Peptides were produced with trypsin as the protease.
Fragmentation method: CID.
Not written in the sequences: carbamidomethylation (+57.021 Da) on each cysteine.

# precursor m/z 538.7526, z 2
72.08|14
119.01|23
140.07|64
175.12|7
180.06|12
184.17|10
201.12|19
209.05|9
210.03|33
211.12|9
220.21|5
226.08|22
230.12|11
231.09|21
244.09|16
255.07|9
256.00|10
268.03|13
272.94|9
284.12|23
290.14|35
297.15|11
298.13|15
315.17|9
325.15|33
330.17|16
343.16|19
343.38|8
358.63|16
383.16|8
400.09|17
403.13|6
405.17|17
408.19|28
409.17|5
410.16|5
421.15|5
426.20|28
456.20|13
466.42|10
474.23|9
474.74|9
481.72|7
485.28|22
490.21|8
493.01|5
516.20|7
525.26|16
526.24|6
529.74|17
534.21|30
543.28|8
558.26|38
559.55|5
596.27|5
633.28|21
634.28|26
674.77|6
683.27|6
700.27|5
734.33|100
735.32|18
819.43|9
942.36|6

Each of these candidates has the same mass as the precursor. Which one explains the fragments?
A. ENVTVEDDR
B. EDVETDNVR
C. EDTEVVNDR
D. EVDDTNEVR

Option A.

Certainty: 90%
What each peak is: [(734.33, "y(6)+"), (290.14, "y(2)+"), (325.15, "b(3)-H2O+"), (534.21, "y(4)+"), (426.20, "b(4)-H2O+"), (408.19, "y(7)-H2O++"), (226.08, "b(2)-H2O+"), (633.28, "y(5)+"), (343.16, "b(3)+"), (529.74, "prec-H2O++"), (405.17, "y(3)+"), (244.09, "b(2)+"), (525.26, "b(5)-H2O+"), (72.08, "immonium V"), (315.17, "a(3)+"), (543.28, "b(5)+"), (516.20, "y(4)-H2O+"), (175.12, "y(1)+"), (526.24, "b(5)-NH3+")]